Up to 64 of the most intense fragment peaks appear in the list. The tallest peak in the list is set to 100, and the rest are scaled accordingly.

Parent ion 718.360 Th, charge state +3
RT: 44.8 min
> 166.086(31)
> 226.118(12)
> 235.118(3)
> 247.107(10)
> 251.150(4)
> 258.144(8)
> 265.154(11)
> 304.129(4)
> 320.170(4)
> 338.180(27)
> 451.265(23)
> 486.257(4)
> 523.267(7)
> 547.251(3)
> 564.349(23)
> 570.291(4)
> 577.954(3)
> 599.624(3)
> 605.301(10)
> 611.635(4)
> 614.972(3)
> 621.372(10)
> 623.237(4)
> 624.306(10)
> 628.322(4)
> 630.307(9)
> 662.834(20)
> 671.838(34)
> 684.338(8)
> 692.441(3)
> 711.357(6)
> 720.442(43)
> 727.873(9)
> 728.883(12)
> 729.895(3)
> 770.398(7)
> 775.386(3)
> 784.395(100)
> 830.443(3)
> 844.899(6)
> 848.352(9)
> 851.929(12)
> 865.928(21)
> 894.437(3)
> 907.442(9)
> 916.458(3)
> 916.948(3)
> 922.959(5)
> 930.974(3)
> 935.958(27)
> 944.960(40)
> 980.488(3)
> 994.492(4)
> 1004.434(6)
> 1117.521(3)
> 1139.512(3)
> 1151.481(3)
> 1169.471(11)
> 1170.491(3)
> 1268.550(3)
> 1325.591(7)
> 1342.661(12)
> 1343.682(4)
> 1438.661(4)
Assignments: 166.086 is y1; 265.154 is y2; 338.180 is b3; 451.265 is b4; 564.349 is b5; 621.372 is b6; 720.442 is b7; 628.322 is b12²⁺; 1342.661 is b13; 671.838 is b13²⁺; 784.395 is b15²⁺; 865.928 is b16²⁺; 916.458 is b17²⁺; 944.960 is b18²⁺; 994.492 is b19²⁺; 320.170 is b3-H2O; 662.834 is b13-H2O²⁺; 711.357 is b14-H2O²⁺; 775.386 is b15-H2O²⁺; 907.442 is b17-H2O²⁺; 935.958 is b18-H2O²⁺; 692.441 is a7; 226.118 is int. PQ; 235.118 is int. PH; 251.150 is int. HL; 258.144 is int. TGV; 547.251 is int. PQYTG; 623.237 is int. PHDGES
Call: ISHLLGVPHDGESPQYTGVF
Confidence: 99%
PTMs: none
Bond coverage: 12 of 19
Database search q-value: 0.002
Measured neutral mass: 2152.058 Da

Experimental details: Fragmentation = HCD.